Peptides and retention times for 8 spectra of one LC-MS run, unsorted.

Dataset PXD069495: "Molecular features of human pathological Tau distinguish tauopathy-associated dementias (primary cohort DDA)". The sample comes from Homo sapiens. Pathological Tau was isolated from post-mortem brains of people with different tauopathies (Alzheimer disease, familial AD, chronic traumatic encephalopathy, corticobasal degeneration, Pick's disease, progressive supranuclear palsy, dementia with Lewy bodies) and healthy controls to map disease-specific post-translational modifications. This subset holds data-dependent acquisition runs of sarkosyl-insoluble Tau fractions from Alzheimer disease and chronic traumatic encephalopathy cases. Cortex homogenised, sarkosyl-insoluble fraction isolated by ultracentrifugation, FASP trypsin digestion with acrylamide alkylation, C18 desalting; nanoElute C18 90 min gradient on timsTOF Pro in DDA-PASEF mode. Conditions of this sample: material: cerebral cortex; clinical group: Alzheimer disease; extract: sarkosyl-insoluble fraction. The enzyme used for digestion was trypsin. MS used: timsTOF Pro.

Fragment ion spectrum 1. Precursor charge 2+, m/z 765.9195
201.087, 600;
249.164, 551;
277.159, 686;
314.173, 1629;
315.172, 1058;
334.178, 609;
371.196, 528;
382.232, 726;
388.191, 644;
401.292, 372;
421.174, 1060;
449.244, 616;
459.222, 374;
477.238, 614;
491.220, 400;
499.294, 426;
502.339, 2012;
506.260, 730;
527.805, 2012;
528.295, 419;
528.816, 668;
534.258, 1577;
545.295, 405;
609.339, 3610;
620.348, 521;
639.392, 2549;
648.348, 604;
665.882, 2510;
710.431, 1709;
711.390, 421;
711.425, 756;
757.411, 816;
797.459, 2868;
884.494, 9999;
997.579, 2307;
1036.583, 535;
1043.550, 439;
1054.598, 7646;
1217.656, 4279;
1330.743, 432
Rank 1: AEIYGISSAHTLLR (0.99)
Ions assigned: y3 (401.29) | y4 (502.34) | y5 (639.39) | y6 (710.43) | y7 (797.46) | y8 (884.49) | y9 (997.58) | y9++ (499.29) | y10 (1054.60) | y10++ (527.81) | y11 (1217.66) | y11++ (609.34) | y12 (1330.74) | y12++ (665.88) | b2 (201.09) | b3 (314.17) | b4 (477.24) | b5 (534.26) | y10-H2O (1036.58) | b4-H2O (459.22) | a4 (449.24) | a5 (506.26) | parent-NH3++ (757.41) | int. IYG (334.18)
RT: 55.8 min

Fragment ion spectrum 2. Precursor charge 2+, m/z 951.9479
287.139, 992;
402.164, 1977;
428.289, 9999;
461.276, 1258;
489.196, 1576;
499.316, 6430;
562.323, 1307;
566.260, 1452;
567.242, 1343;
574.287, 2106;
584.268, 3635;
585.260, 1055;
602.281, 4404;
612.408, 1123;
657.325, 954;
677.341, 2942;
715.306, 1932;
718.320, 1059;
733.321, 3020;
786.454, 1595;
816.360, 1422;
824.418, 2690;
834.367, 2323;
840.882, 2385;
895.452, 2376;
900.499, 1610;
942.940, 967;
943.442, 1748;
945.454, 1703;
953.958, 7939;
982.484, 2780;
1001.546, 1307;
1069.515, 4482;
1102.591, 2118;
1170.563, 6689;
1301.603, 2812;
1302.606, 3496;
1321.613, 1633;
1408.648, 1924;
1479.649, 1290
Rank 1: SQADSLMTSSAFDTSQVK (0.99)
Ions assigned: y4 (461.28) | y5 (562.32) | y6 (677.34) | y7 (824.42) | y8 (895.45) | y9 (982.48) | y10 (1069.52) | y11 (1170.56) | y12 (1301.60) | b3 (287.14) | b4 (402.16) | b5 (489.20) | b6 (602.28) | b7 (733.32) | b8 (834.37) | b6-H2O (584.27) | b6-NH3 (585.26) | b7-H2O (715.31) | b8-H2O (816.36) | a6 (574.29) | parent-H2O++ (942.94) | parent-NH3++ (943.44) | y12 isotope (1302.61)
RT: 57.6 min

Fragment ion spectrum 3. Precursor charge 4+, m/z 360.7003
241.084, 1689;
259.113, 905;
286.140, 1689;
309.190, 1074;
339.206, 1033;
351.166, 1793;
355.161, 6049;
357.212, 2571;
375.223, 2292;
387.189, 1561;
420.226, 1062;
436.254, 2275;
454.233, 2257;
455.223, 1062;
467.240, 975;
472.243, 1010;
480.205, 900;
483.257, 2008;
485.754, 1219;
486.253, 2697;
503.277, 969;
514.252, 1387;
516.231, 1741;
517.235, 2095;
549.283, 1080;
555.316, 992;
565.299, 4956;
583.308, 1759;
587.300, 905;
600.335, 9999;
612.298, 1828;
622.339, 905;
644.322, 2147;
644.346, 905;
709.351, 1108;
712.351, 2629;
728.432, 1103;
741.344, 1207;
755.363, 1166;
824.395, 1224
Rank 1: PVKEEEKPQEVK (0.99)
Ions assigned: y3 (375.22) | y4 (503.28) | y5 (600.34) | y6 (728.43) | y10++ (622.34) | b5 (583.31) | b6 (712.35) | y3-H2O (357.21) | y4-NH3 (486.25) | y9-H2O++ (549.28) | b4-H2O (436.25) | b5-H2O (565.30) | a5 (555.32) | int. PQE (355.16) | int. KEE (387.19) | int. EKPQ (483.26) | int. KEEE (516.23)
RT: 2.5 min

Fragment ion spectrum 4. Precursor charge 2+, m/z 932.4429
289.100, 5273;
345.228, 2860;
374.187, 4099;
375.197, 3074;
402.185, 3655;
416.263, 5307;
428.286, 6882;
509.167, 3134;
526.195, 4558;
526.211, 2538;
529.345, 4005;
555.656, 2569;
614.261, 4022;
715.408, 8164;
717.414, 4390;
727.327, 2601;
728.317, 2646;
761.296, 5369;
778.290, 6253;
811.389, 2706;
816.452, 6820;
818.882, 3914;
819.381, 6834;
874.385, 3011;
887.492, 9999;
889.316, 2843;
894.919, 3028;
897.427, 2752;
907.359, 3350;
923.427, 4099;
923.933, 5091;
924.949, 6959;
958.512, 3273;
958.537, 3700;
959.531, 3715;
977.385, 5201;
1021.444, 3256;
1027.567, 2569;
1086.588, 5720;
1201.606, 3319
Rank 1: C(+71.04)GGLSC(+71.04)N(+0.98)GAAATADLALGR (0.99)
Ions assigned: y3 (345.23) | y4 (416.26) | y5 (529.35) | y7 (715.41) | y8 (816.45) | y9 (887.49) | y10 (958.54) | y12 (1086.59) | y13 (1201.61) | b3 (289.10) | b4 (402.19) | b7 (778.29) | b10 (977.39) | b9-NH3 (889.32) | a4 (374.19) | parent-H2O++ (923.43) | parent-NH3++ (923.93)
RT: 60.9 min

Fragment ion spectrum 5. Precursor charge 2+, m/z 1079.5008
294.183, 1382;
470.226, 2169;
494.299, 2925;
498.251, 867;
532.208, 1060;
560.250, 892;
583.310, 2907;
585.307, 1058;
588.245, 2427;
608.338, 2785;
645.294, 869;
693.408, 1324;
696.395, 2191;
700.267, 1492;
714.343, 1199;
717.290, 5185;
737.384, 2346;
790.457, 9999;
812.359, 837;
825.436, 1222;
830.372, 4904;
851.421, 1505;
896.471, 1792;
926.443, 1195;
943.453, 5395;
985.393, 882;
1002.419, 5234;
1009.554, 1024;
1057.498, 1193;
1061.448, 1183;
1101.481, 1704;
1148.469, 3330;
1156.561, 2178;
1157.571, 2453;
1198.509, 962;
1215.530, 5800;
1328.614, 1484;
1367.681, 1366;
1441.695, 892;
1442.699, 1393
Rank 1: GQC(+71.04)DLELINVC(+47.98)NENSLFK (0.90)
Ions assigned: y2 (294.18) | y4 (494.30) | y5 (608.34) | y6 (737.38) | y7 (851.42) | y8 (1002.42) | y9 (1101.48) | y10 (1215.53) | y11 (1328.61) | y12 (1441.70) | b5 (588.25) | b6 (717.29) | b7 (830.37) | b8 (943.45) | b9 (1057.50) | b10 (1156.56) | y8-NH3 (985.39) | y10-NH3 (1198.51) | b6-NH3 (700.27) | b7-H2O (812.36) | a5 (560.25) | int. C(+71.04)DLE (532.21) | b10 isotope (1157.57) | y12 isotope (1442.70)
RT: 91.2 min

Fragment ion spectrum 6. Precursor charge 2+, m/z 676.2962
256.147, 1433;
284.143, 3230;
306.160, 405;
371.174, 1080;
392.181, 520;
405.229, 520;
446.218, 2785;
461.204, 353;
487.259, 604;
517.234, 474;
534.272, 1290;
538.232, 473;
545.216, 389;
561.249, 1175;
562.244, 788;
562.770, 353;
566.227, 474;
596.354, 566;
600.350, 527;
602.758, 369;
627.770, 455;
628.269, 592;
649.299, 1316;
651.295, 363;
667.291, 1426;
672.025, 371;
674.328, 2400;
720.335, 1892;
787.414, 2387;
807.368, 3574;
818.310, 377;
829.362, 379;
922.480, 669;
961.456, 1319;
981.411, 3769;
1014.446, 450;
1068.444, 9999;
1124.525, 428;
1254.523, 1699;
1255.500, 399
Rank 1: PWSC(+71.04)SADEVMR (0.99)
Ions assigned: y2 (306.16) | y3 (405.23) | y4 (534.27) | y5 (649.30) | y6 (720.34) | y7 (807.37) | y8 (981.41) | y9 (1068.44) | y10 (1254.52) | y10++ (627.77) | b2 (284.14) | b3 (371.17) | b4 (545.22) | b7 (818.31) | a2 (256.15) | parent-H2O++ (667.29) | y10++ isotope (628.27)
RT: 63.9 min

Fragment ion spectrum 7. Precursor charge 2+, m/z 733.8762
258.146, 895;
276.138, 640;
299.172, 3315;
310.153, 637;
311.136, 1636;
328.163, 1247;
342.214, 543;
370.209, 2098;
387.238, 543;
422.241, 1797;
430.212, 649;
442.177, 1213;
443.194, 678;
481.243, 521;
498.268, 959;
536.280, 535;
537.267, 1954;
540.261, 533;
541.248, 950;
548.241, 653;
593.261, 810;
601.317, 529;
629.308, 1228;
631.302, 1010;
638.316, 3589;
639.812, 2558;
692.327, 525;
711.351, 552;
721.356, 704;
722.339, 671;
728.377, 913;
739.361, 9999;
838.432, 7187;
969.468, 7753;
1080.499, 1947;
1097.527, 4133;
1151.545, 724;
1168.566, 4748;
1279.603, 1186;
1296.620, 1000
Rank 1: GIQAQMVTTDFQK (0.99)
Ions assigned: y3 (422.24) | y4 (537.27) | y5 (638.32) | y6 (739.36) | y7 (838.43) | y8 (969.47) | y9 (1097.53) | y10 (1168.57) | y11 (1296.62) | b3 (299.17) | b4 (370.21) | b5 (498.27) | b6 (629.31) | b7 (728.38) | y2-NH3 (258.15) | y6-H2O (721.36) | y6-NH3 (722.34) | y9-NH3 (1080.50) | y9-H2O++ (540.26) | y10-NH3 (1151.55) | y11-NH3 (1279.60) | y11-H2O++ (639.81) | b5-NH3 (481.24) | b7-NH3 (711.35) | a4 (342.21) | a6 (601.32) | int. QAQ (328.16) | int. AQMV (430.21)
RT: 50.5 min

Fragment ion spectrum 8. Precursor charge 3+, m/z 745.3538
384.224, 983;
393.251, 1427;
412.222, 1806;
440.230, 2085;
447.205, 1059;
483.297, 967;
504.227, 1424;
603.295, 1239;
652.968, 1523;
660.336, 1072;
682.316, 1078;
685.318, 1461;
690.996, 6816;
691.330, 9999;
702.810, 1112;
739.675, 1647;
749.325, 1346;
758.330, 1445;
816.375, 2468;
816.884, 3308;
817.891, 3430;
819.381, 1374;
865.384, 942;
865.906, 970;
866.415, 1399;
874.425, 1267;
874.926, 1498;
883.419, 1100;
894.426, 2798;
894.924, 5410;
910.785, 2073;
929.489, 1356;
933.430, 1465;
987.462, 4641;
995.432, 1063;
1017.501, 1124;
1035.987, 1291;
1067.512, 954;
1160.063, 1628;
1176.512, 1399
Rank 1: YPWGVVQVENENHC(+71.04)DFVK (0.99)
Ions assigned: y3 (393.25) | y5 (682.32) | y6 (819.38) | y7 (933.43) | y9 (1176.51) | y11++ (702.81) | y13++ (816.38) | y14++ (865.91) | y15++ (894.43) | y16++ (987.46) | y17++ (1035.99) | y17+++ (691.00) | b3 (447.21) | b4 (504.23) | b5 (603.30) | b8 (929.49) | y12-NH3++ (758.33) | parent-NH3+++ (739.68) | int. GVVQ (384.22) | int. PWGV (440.23) | y17+++ isotope (691.33) | y13++ isotope (816.88) | y14++ isotope (866.42) | y15++ isotope (894.92)
RT: 64.9 min